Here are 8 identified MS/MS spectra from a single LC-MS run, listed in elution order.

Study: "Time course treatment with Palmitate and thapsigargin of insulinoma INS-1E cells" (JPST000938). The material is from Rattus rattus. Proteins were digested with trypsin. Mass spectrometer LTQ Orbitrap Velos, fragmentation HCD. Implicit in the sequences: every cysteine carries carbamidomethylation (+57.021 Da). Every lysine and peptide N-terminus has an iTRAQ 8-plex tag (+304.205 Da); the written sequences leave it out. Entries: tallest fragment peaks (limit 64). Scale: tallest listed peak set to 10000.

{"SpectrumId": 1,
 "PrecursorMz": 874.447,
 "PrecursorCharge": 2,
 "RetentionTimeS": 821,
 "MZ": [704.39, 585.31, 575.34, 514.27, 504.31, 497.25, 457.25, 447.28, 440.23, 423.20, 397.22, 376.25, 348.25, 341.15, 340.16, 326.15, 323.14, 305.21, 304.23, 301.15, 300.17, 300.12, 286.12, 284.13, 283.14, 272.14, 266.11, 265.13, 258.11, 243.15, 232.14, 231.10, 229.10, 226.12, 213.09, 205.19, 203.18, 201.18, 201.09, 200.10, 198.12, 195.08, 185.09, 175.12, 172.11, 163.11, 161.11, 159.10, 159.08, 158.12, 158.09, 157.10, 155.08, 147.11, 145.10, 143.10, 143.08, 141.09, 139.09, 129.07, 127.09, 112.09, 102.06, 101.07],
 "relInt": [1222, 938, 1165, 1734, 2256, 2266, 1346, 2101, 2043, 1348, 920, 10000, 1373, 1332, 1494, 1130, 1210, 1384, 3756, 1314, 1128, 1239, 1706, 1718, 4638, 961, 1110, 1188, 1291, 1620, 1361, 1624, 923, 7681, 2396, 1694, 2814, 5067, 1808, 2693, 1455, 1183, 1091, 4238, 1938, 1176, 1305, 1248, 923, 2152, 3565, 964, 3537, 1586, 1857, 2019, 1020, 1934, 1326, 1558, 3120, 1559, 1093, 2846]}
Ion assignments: 175.12: y1 +R, 232.14: y2 +G, 457.25: y4 +PQ, 514.27: y5 +G, 585.31: y6 +A, 376.25: b1 +A, 447.28: b2 +A, 504.31: b3 +G, 575.34: b4 +A, 704.39: b5 +E, 158.09: y1-NH3, 440.23: y4-NH3, 497.25: y5-NH3, 348.25: a1, 200.10: int. AGA, 226.12: int. AGP, 258.11: int. GAE, 283.14: int. GPQ, 301.15: int. SAAA, 340.16: int. GPQG, 101.07: Q immonium, 102.06: E immonium, 112.09: R-NH3 immonium, 305.21: cleaved tag
Hits:
* AAGAETESAAAGPQGR (very strong, 99%)

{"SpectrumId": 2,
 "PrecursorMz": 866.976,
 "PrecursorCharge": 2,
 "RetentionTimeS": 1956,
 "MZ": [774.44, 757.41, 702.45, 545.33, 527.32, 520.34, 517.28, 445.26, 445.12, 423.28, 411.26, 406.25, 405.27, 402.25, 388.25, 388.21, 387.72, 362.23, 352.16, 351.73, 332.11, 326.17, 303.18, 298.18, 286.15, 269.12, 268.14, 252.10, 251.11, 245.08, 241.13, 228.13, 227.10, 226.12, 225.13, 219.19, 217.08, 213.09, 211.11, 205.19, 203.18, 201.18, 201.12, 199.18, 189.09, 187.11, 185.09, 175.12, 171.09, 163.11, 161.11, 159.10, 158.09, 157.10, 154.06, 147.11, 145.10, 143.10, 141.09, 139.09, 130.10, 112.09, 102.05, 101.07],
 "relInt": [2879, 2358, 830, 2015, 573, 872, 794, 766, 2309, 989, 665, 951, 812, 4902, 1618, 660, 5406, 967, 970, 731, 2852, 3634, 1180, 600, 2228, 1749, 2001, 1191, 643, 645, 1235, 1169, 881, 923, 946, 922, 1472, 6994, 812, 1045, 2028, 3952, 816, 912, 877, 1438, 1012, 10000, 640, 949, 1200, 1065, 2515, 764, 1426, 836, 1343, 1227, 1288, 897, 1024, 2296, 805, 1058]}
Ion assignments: 175.12: y1 +R, 303.18: y2 +Q, 402.25: y3 +V, 517.28: y4 +D, 406.25: b1 +T, 774.44: b4 +RPD, 158.09: y1-NH3, 286.15: y2-NH3, 545.33: b2-NH3, 757.41: b4-NH3, 326.17: int. PDL, 332.11: int. SED, 101.07: Q immonium, 102.05: E immonium, 112.09: R-NH3 immonium
Hits:
* TRPDLISEDVQR (very strong, 99%)

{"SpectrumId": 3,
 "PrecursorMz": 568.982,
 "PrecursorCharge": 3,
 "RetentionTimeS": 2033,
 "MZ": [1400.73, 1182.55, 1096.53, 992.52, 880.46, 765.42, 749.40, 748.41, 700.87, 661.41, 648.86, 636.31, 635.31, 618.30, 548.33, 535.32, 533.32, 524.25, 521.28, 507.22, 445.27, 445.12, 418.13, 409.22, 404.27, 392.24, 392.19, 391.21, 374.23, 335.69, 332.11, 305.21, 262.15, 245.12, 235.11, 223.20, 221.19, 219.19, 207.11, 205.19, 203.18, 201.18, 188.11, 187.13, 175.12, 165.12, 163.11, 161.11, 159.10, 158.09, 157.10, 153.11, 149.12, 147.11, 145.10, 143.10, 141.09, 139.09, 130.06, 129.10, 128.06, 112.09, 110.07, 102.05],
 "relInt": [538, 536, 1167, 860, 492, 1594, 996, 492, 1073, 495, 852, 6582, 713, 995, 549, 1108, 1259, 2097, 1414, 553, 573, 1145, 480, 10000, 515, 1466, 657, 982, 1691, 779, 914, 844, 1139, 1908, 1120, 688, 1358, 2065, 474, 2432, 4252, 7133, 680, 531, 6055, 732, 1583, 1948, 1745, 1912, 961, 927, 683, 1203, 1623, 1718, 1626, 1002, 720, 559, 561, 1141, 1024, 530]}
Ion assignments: 175.12: y1 +R, 262.15: y2 +S, 409.22: y3 +F, 524.25: y4 +D, 535.32: y6++ +IK, 392.24: b1 +S, 521.28: b2 +E, 636.31: b3 +D, 749.40: b4 +I, 648.86: b6++ +KD, 158.09: y1-NH3, 245.12: y2-NH3, 391.21: y3-H2O, 392.19: y3-NH3, 507.22: y4-NH3, 618.30: b3-H2O, 207.11: int. FS-CO, 235.11: int. FS, 548.33: int. KD, 661.41: int. DIK, 102.05: E immonium, 112.09: R-NH3 immonium, 305.21: cleaved tag
Hits:
* SEDIKDFSR (very strong, 99%)

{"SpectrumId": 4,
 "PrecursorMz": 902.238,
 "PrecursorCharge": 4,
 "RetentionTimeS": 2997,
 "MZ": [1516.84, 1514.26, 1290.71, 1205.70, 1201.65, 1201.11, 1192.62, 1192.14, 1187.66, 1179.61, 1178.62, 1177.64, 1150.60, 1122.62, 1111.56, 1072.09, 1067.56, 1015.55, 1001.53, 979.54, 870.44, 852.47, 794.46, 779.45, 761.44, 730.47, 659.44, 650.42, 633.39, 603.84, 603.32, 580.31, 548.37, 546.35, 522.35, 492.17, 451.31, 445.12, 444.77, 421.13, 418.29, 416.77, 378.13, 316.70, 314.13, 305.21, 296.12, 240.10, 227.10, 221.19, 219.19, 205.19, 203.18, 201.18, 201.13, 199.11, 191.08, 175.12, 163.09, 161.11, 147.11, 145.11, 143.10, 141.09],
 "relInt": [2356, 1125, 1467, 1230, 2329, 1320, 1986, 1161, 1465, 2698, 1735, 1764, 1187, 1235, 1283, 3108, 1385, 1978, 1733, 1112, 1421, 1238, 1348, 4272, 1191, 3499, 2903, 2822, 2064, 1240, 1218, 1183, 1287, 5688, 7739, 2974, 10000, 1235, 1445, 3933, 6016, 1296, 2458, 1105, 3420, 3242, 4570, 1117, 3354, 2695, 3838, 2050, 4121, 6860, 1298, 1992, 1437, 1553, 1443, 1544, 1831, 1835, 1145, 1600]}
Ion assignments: 451.31: y1 +K, 522.35: y2 +A, 650.42: y3 +Q, 779.45: y4 +E, 979.54: y6 +SI, 1205.70: y8 +PE, 603.32: y8++, 418.29: b1 +I, 546.35: b2 +Q, 659.44: b3 +I, 730.47: b4 +A, 1177.64: b9, 1290.71: b10 +I, 1516.84: b12 +PE, 1150.60: b19++, 1201.11: b20++ +T, 633.39: y3-NH3, 761.44: y4-H2O, 1187.66: y8-H2O, 1015.55: b7-H2O, 1192.14: b20-H2O++, 1192.62: b20-NH3++, 199.11: int. TP, 201.13: int. SI, 227.10: int. PE, 296.12: int. PES-H2O, 314.13: int. PES, 305.21: cleaved tag
Hits:
* IQIASESSGIPERPCVLTGTPESIEQAK (very strong, 99%)

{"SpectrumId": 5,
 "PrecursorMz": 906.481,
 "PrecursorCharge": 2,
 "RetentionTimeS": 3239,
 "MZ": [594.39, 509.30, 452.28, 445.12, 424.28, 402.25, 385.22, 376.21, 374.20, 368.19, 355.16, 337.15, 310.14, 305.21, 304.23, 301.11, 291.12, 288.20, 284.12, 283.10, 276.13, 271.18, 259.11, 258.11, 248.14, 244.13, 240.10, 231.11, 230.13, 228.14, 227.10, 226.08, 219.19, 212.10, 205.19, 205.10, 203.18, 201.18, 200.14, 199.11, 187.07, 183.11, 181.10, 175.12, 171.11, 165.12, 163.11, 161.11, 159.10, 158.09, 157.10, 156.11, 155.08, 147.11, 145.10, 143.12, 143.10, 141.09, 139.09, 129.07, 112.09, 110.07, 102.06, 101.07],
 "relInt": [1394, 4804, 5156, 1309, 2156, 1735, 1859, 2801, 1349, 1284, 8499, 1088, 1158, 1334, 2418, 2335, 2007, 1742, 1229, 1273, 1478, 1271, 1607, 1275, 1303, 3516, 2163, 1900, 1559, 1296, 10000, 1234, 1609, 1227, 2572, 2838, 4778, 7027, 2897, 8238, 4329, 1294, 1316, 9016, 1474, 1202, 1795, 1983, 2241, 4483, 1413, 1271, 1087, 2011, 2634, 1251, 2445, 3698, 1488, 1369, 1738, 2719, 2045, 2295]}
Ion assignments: 175.12: y1 +R, 288.20: y2 +L, 402.25: y3 +N, 368.19: y6++ +FGE, 452.28: b1 +F, 509.30: b2 +G, 158.09: y1-NH3, 271.18: y2-NH3, 385.22: y3-NH3, 424.28: a1, 594.39: a3, 283.10: int. GEN-H2O, 301.11: int. GEN, 337.15: int. PEQ-H2O, 355.16: int. PEQ, 101.07: Q immonium, 102.06: E immonium, 112.09: R-NH3 immonium, 305.21: cleaved tag
Hits:
* FGLTPEQFGENLR (very strong, 99%)

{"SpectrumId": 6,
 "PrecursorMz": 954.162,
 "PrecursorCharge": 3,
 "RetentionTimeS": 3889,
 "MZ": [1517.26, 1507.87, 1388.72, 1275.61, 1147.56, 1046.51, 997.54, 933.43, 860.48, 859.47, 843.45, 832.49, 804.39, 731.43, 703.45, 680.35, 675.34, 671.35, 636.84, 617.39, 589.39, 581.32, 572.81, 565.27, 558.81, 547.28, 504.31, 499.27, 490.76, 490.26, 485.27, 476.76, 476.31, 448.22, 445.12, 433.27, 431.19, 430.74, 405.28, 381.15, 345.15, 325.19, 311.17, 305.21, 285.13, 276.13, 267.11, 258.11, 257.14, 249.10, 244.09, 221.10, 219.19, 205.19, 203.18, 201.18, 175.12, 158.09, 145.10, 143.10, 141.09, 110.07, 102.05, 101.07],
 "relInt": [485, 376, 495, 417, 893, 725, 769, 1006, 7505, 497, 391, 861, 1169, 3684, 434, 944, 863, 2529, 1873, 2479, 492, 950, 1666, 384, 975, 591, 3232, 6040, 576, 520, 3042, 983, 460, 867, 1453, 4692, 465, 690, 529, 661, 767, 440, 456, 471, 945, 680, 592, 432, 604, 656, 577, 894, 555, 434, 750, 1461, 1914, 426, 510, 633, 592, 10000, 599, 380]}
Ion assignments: 175.12: y1 +R, 448.22: y4 +SGE, 547.28: y5 +V, 675.34: y6 +Q, 804.39: y7 +E, 933.43: y8 +E, 1046.51: y9 +L, 1147.56: y10 +T, 1275.61: y11 +Q, 1388.72: y12 +L, 433.27: b1 +Q, 504.31: b2 +A, 617.39: b3 +L, 731.43: b4 +N, 860.48: b5 +E, 997.54: b6 +H, 499.27: b6++, 572.81: b7++ +F, 636.84: b8++ +Q, 680.35: b9++ +S, 158.09: y1-NH3, 431.19: y4-NH3, 565.27: y10-H2O++, 843.45: b5-NH3, 490.26: b6-H2O++, 490.76: b6-NH3++, 671.35: b9-H2O++, 405.28: a1, 476.31: a2, 589.39: a3, 703.45: a4, 832.49: a5, 244.09: int. NE, 249.10: int. EH-H2O, 257.14: int. HF-CO, 258.11: int. EQ, 267.11: int. EH, 276.13: int. FQ, 285.13: int. HF, 381.15: int. NEH, 101.07: Q immonium, 102.05: E immonium, 110.07: H immonium, 305.21: cleaved tag
Hits:
* QALNEHFQSILQTLEEQVSGER (very strong, 99%)

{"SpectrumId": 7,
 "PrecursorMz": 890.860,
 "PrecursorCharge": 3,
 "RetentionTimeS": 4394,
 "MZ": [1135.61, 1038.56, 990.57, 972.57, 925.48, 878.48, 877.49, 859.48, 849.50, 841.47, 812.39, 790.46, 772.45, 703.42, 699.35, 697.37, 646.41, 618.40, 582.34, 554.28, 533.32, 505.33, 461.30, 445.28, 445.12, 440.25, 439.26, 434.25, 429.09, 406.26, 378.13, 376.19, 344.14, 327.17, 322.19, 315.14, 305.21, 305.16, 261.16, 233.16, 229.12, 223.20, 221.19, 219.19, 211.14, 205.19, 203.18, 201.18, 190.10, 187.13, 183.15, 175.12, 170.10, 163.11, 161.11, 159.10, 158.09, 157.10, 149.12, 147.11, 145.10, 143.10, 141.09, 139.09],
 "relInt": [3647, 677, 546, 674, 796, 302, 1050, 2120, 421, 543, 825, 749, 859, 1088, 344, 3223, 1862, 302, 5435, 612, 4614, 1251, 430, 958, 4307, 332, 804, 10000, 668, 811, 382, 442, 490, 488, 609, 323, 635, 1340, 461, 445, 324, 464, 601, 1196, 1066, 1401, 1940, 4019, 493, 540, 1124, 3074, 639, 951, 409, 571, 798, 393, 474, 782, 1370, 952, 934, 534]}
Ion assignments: 175.12: y1 +R, 322.19: y2 +F, 582.34: y4 +FL, 697.37: y5 +D, 812.39: y6 +D, 925.48: y7 +L, 1038.56: y8 +L, 1135.61: y9 +P, 434.25: b1 +E, 533.32: b2 +V, 646.41: b3 +L, 703.42: b4 +G, 790.46: b5 +S, 877.49: b6 +S, 990.57: b7 +L, 158.09: y1-NH3, 305.16: y2-NH3, 772.45: b5-H2O, 859.48: b6-H2O, 972.57: b7-H2O, 406.26: a1, 505.33: a2, 618.40: a3, 849.50: a6, 183.15: int. PL-CO, 211.14: int. PL, 229.12: int. LD, 233.16: int. FL-CO, 261.16: int. FL, 344.14: int. LDD, 376.19: int. DFL, 378.13: int. DDF, 439.26: int. PLLD, 554.28: int. PLLDD, 305.21: cleaved tag, 440.25: int. PLLD isotope
Hits:
* EVLGSSLIKPLLDDFLFR (very strong, 99%)

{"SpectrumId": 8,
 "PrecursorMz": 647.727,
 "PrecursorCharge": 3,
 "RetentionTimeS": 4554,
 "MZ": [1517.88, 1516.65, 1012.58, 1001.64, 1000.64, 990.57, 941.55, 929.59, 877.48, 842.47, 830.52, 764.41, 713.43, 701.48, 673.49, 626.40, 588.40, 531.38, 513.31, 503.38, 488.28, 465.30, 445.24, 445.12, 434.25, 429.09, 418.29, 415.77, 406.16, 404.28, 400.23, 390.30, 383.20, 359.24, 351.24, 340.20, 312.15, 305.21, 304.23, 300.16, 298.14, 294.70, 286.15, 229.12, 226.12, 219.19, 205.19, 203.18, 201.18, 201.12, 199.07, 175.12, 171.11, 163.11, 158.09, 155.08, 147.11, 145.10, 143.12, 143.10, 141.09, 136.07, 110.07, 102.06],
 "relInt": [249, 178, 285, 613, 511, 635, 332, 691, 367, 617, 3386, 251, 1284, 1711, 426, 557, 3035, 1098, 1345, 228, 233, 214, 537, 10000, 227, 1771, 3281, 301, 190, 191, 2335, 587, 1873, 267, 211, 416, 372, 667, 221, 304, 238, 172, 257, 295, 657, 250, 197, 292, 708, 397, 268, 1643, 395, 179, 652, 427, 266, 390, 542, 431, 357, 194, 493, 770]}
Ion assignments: 175.12: y1 +R, 400.23: y4 +PGA, 513.31: y5 +L, 626.40: y6 +L, 713.43: y7 +S, 842.47: y8 +E, 941.55: y9 +V, 1012.58: y10 +A, 418.29: b1 +I, 531.38: b2 +L, 588.40: b3 +G, 701.48: b4 +I, 830.52: b5 +E, 929.59: b6 +V, 1000.64: b7 +A, 158.09: y1-NH3, 286.15: y3-NH3, 383.20: y4-NH3, 390.30: a1, 503.38: a2, 673.49: a4, 143.12: int. LG-CO, 155.08: int. PG, 171.11: int. LG, 201.12: int. SL, 226.12: int. PGA, 229.12: int. EV, 300.16: int. GIE, 102.06: E immonium, 305.21: cleaved tag, 1001.64: b7 isotope
Hits:
* ILGIEVAVESLLPGAR (very strong, 99%)